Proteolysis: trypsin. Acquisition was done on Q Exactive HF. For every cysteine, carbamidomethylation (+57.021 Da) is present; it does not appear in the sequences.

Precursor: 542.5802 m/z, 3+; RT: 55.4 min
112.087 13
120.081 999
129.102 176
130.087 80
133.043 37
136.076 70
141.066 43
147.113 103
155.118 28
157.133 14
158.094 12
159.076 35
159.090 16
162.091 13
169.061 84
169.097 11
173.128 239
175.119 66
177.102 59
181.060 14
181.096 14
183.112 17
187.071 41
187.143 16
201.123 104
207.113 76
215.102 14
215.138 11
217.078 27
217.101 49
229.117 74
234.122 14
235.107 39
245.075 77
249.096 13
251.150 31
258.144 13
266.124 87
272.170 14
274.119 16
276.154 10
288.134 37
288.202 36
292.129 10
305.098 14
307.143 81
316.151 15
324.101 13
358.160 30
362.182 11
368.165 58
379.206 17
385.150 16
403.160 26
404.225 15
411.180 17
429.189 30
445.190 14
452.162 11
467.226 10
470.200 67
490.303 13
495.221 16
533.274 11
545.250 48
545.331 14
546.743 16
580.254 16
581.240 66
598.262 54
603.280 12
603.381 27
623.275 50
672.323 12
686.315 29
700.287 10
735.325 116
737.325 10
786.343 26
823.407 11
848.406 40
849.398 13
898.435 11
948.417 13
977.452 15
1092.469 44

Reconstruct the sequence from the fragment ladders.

In neutral form, the 3+ precursor at m/z 542.5802 has a mass of 1624.719 Da.

y fragments, read from the C-terminus, starting with one water and one proton (19.018):
y1 147.113: +128.095 = K
y2 307.143: +160.030 = C(+57.02)
y3 470.200: +163.057 = Y
y4 598.262: +128.062 = Q
y5 735.325: +137.063 = H
y6 848.406: +113.081 = L/I
y7 977.452: +129.046 = E
y8 1092.469: +115.017 = D
Last y ion to MH+: 533.26 = a gap of unknown composition

Together the steps give <533.26>DELHQYCK, with each open stretch written as its mass. L stands for leucine or isoleucine, which have the same mass.

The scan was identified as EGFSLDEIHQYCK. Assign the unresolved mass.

533.26 = EGFSL (calculated 533.249)
Whole peptide: calculated 1624.719 Da, measured 1624.719.

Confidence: confident
Assigned peaks:
immonium F: 120.081
y1-H2O: 129.102
y1-NH3: 130.087
immonium C(cam): 133.043
immonium Y: 136.076
y1: 147.113
a2: 159.076
b2-H2O: 169.061
internal SL-CO: 173.128
internal SL-H2O: 183.112
b2: 187.071
internal SL: 201.123
internal FS-CO: 207.113
internal LD: 229.117
internal FS: 235.107
internal DE: 245.075
internal IH: 251.150
internal HQ: 266.124
internal QY: 292.129
y2: 307.143
internal SLD: 316.151
internal YC: 324.101
internal LDE: 358.160
y5++: 368.165
internal IHQ: 379.206
b4-H2O: 403.160
internal HQY: 429.189
internal SLDE: 445.190
y3: 470.200
internal DEIH: 495.221
y8++: 546.743
y4-H2O: 580.254
y4-NH3: 581.240
y4: 598.262
y9++: 603.280
y5: 735.325
y6: 848.406
y7: 977.452
y8: 1092.469